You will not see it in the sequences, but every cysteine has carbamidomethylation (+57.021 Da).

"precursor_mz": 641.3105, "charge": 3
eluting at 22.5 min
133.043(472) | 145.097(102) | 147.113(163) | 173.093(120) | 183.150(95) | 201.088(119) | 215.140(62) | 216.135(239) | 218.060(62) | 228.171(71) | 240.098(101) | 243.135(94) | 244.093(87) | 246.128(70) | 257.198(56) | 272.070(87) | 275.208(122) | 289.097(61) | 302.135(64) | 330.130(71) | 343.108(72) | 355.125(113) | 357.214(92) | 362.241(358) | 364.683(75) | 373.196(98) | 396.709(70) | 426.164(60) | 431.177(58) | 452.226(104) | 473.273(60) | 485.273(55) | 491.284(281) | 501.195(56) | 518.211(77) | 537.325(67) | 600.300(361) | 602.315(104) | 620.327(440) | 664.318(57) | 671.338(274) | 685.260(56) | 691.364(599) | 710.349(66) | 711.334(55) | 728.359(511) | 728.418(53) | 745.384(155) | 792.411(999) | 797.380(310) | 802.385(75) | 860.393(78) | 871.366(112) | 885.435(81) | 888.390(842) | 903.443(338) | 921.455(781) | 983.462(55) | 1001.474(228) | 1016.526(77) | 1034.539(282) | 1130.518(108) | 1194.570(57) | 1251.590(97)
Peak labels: 133.04 = C(cam) immonium, 145.10 = internal TA-CO, 147.11 = y1, 173.09 = internal TA, 201.09 = internal AE, 215.14 = internal LE-CO, 216.14 = internal SK, 218.06 = internal GC, 228.17 = b2, 243.14 = internal LE, 244.09 = internal QD, 257.20 = y2-H2O, 275.21 = y2, 289.10 = internal AGC, 302.14 = internal ETA, 330.13 = internal AEE, 357.21 = b3, 362.24 = y3, 364.68 = b7^2, 396.71 = y7^2, 431.18 = internal ETAE, 452.23 = y8-H2O^2, 473.27 = y4-H2O, 485.27 = b4, 491.28 = y4, 600.30 = b5, 602.32 = y5-H2O, 620.33 = y5, 671.34 = b6, 691.36 = y6, 710.35 = b7-H2O, 711.33 = b7-NH3, 728.36 = b7, 792.41 = y7, 860.39 = a8, 871.37 = b8-NH3, 888.39 = b8, 903.44 = y8-H2O, 921.46 = y8, 983.46 = b9-H2O, 1001.47 = b9, 1016.53 = y9-H2O, 1034.54 = y9, 1130.52 = b10, 1194.57 = y10, 1251.59 = y11
ID: KVEQDAGCLETAEESKK [high]
Modifications: only the fixed ones; Monoisotopic mass: 1920.9099 Da; Precursor mass error: -0.1 ppm; Bond coverage: 15 of 16; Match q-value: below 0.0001; Measured neutral mass: 1920.910 Da

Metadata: Sample species: Dicentrarchus labrax. Sample details: material: liver; time: 85 days of feeding. Digestion enzyme: trypsin. Acquisition was done on Q Exactive.